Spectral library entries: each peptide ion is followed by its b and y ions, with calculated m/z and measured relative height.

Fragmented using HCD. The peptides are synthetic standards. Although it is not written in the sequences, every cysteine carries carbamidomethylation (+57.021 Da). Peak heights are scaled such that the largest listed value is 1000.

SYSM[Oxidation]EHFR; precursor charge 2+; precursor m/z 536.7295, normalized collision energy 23
1) 411.682	1000 y6 2+
2) 822.356	720 y6
3) 251.103	290 b2
4) 493.213	200 y7 2+
5) 322.187	180 y2
6) 459.246	150 y3
7) 588.289	130 y4
8) 175.119	120 y1
9) 751.272	120 b6
10) 735.324	110 y5
11) 898.340	80 b7
12) 338.135	60 b3
13) 368.166	40 y5 2+
14) 614.213	40 b5
15) 485.170	30 b4

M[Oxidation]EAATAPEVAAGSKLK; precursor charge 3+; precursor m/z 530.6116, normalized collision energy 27
1) 500.295	1000 y10 2+
2) 674.420	930 y7
3) 657.375	790 y14 2+
4) 603.382	760 y6
5) 532.345	620 y5
6) 621.856	600 y13 2+
7) 817.340	500 b8
8) 591.244	470 b6
9) 535.814	370 y11 2+
10) 277.085	360 b2
11) 586.338	340 y12 2+
12) 773.488	280 y8
13) 999.583	260 y10
14) 348.122	250 b3
15) 337.713	240 y7 2+
16) 387.248	200 y8 2+
17) 721.896	160 y15 2+
18) 419.159	130 b4
19) 147.113	100 y1
20) 520.207	90 b5
21) 902.531	90 y9
22) 302.195	80 y6 2+
23) 475.324	60 y4
24) 916.408	50 b9
25) 260.197	30 y2
26) 388.292	30 y3
27) 1070.620	30 y11
28) 688.297	20 b7

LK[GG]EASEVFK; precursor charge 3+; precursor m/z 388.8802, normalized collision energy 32
1) 294.181	1000 y2
2) 147.113	740 y1
3) 393.250	410 y3
4) 609.324	350 y5
5) 522.292	200 y4
6) 809.404	200 y7
7) 680.361	190 y6
8) 356.229	110 b2
9) 243.140	100 b3 2+
10) 197.128	60 y3 2+
11) 556.309	50 b4
12) 643.341	40 b5
13) 305.166	20 y5 2+
14) 178.618	10 b2 2+